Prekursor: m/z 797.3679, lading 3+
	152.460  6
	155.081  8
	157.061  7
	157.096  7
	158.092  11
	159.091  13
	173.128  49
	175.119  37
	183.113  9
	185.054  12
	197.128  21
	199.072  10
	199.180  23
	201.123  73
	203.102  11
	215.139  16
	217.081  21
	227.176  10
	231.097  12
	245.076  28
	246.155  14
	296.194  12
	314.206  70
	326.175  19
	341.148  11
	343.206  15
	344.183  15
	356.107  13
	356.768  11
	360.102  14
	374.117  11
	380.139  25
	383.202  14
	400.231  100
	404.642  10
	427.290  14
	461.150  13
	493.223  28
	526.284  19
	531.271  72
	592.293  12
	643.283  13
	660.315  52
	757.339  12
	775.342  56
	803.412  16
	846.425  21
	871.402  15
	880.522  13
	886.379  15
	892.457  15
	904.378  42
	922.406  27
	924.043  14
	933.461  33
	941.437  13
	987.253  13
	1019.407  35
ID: SLLILTEIDDEEDEDEMGPAR (near certain, 99%)
Modifications: none; Chemical formula: C99H160N24O42S; Precursor mass error: -1.0 ppm; Intensity explained: 70%; Cleavages seen: 12 of 20
Annotation: 155.08 (internal-GP), 158.09 (y1-NH3), 173.13 (a2), 175.12 (y1), 183.11 (b2-H2O), 197.13 (internal-LT-H2O), 199.18 (internal-LL-CO), 201.12 (b2), 203.10 (internal-TE-CO), 215.14 (internal-LT), 217.08 (internal-DE-CO), 227.18 (internal-LL), 231.10 (internal-TE), 245.08 (internal-DE), 246.16 (y2), 296.19 (b3-H2O), 314.21 (b3), 343.21 (y3), 344.18 (internal-LTE), 356.11 (internal-DEE-H2O), 360.10 (internal-DDE), 374.12 (internal-DEE), 383.20 (y4-NH3), 400.23 (y4), 427.29 (b4), 531.27 (y5), 643.28 (y6-NH3), 660.32 (y6), 757.34 (y7-H2O), 775.34 (y7), 886.38 (y8-H2O), 904.38 (y8), 1019.41 (y9)

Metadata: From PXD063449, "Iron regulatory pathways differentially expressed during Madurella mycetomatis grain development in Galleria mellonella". Taxonomy: Madurella mycetomatis. Conditions of this sample: strain: MM55; material: mycelia; treatment: iron limitation; time: 7 days; medium: iron-deplete yeast nitrogen base with glucose and glutamine, pH 6.5; extract: SDS lysate, FASP tryptic digest. Digestion protease: trypsin. Spectra were acquired by HCD fragmentation; the instrument was Q Exactive.